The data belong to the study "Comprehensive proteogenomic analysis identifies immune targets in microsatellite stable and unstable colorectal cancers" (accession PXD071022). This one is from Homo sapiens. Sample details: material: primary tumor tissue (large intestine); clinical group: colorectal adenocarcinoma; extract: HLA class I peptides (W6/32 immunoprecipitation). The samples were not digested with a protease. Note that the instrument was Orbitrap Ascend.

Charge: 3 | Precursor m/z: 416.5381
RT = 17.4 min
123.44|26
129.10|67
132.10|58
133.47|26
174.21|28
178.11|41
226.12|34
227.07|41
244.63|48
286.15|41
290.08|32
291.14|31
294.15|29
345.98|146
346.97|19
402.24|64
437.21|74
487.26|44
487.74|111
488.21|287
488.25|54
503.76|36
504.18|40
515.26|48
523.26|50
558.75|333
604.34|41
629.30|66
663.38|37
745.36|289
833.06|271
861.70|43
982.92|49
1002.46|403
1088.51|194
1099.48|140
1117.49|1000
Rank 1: RESDTRQENL [confident, 99%]
Modified residues: none
Precursor mass error: +1.8 ppm
Explained intensity: 39%
Bonds covered: 6 of 9
Source protein: Polycomb group protein ASXL1 (ASXL1, Q8IXJ9)
Observed mass: 1246.592 Da
Residues the ladder does not order: R1-E2, S3-D4, T5-R6
Annotated peaks: 132.10 = y1, 286.15 = b2, 488.21 = b4, 745.36 = b6, 437.21 = b7 2+, 1002.46 = b8, 558.75 = b9 2+, 1099.48 = b9-NH3, 515.26 = internal TRQE